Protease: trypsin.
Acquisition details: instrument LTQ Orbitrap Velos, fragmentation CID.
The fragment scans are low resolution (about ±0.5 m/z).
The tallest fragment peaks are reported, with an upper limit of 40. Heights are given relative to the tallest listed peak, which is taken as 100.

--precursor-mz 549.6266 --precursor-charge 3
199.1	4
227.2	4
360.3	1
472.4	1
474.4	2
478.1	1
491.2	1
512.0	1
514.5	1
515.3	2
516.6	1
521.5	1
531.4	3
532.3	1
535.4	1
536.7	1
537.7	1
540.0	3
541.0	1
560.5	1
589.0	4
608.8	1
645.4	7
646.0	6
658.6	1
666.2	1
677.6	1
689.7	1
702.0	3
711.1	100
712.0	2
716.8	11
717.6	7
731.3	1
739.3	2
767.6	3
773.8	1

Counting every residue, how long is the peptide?
Peptide length = 15 residues.

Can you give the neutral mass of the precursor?
Neutral mass: 1645.858 Da; formula: (m/z − 1.00728) × 3.

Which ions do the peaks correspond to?
b2 at 227.2 | y10^2 at 531.4 | y11^2 at 589.0 | y12^2 at 645.4 | y13-H2O^2 at 702.0 | y13^2 at 711.1 | y14^2 at 767.6

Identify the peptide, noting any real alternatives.
LIMIDKDEESIAAAK [99%]

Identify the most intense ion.
That peak, m/z 711.1, is y13^2: the last 13 residues (MIDKDEESIAAAK), charge 2+.

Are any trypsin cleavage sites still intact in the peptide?
1 missed, following K6.